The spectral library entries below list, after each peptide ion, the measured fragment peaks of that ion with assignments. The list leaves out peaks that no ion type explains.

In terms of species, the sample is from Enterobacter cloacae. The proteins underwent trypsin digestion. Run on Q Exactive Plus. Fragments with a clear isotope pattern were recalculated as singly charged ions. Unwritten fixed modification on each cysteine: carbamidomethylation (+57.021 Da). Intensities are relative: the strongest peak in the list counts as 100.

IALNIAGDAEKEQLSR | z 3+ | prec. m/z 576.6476
1203.598	100 y11
1132.561	56 y10
1430.725	32 y13
185.129	31 b2
1316.682	31 y12
1543.809	28 y14
157.134	23 a2
228.135	22 internal LN
1614.846	19 y15
960.512	19 y8
760.432	16 y6
632.338	14 y5
299.172	14 internal ALN
200.140	13 internal LN-CO
1075.541	9 y9
889.476	8 y7
503.294	7 y4
412.256	7 b4
1413.703	7 y13-NH3
175.119	6 y1
341.219	5 internal LNI
262.152	4 y2
1185.588	3 y11-H2O
244.093	3 internal AGD
375.236	3 y3
1597.826	3 y15-NH3
384.261	2 a4
298.213	2 b3
395.229	2 b4-NH3
763.900	2 y14-NH3++
358.209	2 y3-NH3
315.130	2 internal AGDA
Confidence in the match: firm

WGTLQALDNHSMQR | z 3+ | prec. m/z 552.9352
1071.502	100 y9
159.092	91 imm(W)
1182.538	73 y10-NH3
887.380	52 y7
521.252	49 y4
175.120	36 y1
1000.462	34 y8
772.351	31 y6
1199.563	28 y10
1470.713	28 y13
591.279	23 y10-H2O++
1312.645	22 y11
244.110	16 b2
434.219	14 y3
658.311	13 y5
1054.485	12 y9-NH3
386.679	12 y6++
345.157	10 b3
313.189	10 internal LQA
Confidence in the match: firm

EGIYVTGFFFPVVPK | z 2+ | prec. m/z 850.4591
1138.633	100 y10
244.166	89 y2
136.076	72 imm(Y)
539.357	67 y5
300.156	62 b3
1037.585	53 y9
1237.700	39 y11
187.072	38 b2
1400.765	24 y12
235.145	22 internal YV-CO
686.429	22 y6
296.198	21 internal PVV
833.499	20 y7
463.219	19 b4
445.210	18 b4-H2O
343.235	17 y3
435.226	17 a4
197.129	17 internal PV
263.140	15 internal YV
980.566	14 y8
443.268	14 internal FPVV
272.161	13 a3
120.081	12 imm(F)
282.145	12 b3-H2O
226.155	11 y2-H2O
129.103	10 y1-H2O
453.214	10 internal TGFF
352.167	9 internal GFF
334.177	9 internal GIY
147.113	9 y1
645.327	8 b6-H2O
169.061	7 b2-H2O
306.145	7 internal TGF
344.199	7 internal FPV
201.124	7 internal VT
277.155	7 internal IY
169.134	7 internal PV-CO
499.236	7 internal GFFF
364.188	6 internal YVT
Confidence in the match: firm

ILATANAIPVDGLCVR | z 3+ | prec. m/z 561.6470
915.473	100 y8
719.353	34 y6
604.326	27 y5
169.134	14 internal PV-CO
818.422	13 y7
655.379	12 b7
175.119	11 y1
199.181	8 a2
197.129	6 internal PV
584.342	6 b6
638.359	6 b7-NH3
312.155	4 internal PVD
358.174	4 internal ATAN
227.176	4 b2
567.320	3 b6-NH3
143.117	3 internal GL-CO
434.218	3 y3
186.087	2 internal AN
185.128	2 internal LA
566.330	2 b6-H2O
171.113	2 internal GL
157.133	2 internal LA-CO
287.136	2 internal TAN
299.172	2 internal NAI
158.092	2 y1-NH3
381.252	2 b4-H2O
298.213	2 b3
Confidence in the match: firm

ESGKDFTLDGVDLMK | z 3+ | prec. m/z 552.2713
777.383	100 y7
120.081	65 imm(F)
662.356	57 y6
506.266	34 y4
646.284	32 b6-H2O
129.103	31 y1-H2O
215.140	26 internal TL
278.154	24 y2
499.217	24 b5-H2O
890.469	20 y8
147.113	19 y1
197.129	18 internal TL-H2O
272.124	17 internal DGV
391.239	17 y3
387.152	16 internal DGVD
229.119	14 internal LD
605.331	14 y5
187.144	12 internal TL-CO
759.371	12 y7-H2O
201.124	9 internal LD-CO
130.087	9 y1-NH3
186.124	9 internal GK
385.208	6 internal LDGV
384.190	6 b4-H2O
199.072	6 b2-H2O
765.346	6 b7
872.451	6 y8-H2O
Confidence in the match: firm